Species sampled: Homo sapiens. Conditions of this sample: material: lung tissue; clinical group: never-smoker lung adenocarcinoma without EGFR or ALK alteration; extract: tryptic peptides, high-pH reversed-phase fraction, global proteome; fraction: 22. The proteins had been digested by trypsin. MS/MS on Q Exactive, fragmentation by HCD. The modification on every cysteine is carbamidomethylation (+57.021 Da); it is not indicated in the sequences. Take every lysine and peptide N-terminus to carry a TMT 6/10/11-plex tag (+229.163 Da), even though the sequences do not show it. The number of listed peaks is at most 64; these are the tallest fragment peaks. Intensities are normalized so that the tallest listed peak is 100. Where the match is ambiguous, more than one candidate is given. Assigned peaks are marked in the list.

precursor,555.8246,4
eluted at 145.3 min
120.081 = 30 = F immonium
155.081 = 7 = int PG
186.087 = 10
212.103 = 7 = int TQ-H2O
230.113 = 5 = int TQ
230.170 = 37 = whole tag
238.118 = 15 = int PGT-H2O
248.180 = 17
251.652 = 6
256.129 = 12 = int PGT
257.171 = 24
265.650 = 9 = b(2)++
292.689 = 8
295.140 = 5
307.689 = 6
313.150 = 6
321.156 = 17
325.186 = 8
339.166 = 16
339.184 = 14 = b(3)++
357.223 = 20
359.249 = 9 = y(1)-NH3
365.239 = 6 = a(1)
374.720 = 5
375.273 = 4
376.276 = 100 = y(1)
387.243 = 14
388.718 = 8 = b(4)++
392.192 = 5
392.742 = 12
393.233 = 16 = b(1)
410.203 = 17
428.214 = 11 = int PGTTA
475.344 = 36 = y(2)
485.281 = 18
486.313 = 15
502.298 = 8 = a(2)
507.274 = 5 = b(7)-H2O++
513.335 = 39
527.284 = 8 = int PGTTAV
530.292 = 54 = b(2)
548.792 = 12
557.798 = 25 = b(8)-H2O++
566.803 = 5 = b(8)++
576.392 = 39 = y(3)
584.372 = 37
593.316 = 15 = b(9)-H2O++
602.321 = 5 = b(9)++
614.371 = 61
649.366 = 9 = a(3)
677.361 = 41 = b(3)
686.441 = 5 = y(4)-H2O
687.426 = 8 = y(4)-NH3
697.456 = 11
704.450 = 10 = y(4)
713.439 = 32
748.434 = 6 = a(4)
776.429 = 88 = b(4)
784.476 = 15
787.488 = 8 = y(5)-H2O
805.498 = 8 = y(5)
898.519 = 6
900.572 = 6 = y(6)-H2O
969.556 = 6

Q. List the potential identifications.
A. YHFVPGTTAVLTQTVK
Conf.: 99%

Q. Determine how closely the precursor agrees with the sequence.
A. theoretical_mz=555.8253; error=-1.2 ppm.